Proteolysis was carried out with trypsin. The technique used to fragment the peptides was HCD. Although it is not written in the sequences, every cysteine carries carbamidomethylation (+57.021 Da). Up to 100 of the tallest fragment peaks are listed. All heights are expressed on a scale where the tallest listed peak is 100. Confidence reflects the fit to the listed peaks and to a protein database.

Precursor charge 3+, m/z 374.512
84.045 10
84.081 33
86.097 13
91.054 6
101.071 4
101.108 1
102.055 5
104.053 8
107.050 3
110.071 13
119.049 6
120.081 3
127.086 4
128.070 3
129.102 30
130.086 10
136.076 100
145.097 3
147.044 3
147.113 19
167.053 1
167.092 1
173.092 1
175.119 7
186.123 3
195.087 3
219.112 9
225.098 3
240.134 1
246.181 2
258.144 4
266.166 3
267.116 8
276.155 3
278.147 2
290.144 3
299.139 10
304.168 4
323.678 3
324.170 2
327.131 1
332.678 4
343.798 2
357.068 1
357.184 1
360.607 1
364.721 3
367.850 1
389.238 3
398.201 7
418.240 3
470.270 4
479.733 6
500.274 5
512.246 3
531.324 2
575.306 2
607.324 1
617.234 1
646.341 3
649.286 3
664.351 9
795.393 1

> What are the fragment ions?
- 147.113: y1 +K
- 246.181: y2 +V
- 470.270: y4 +SH
- 607.324: y5 +H
- 304.168: y5++
- 664.351: y6 +G
- 332.678: y6++
- 795.393: y7 +M
- 398.201: y7++
- 479.733: y8++ +Y
- 327.131: b2 +YY
- 129.102: y1-H2O
- 130.086: y1-NH3
- 646.341: y6-H2O
- 323.678: y6-H2O++
- 324.170: y6-NH3++
- 299.139: a2
- 167.092: int GH-CO
- 195.087: int GH
- 225.098: int HS
- 84.081: imm K-NH3
- 101.108: imm K
- 104.053: imm M
- 110.071: imm H
- 136.076: imm Y

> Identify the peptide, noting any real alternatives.
YYMGHSHVK
How sure: near certain, 99%

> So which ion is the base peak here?
The peak at m/z 136.076 is the ion imm Y, which here means the immonium ion of tyrosine.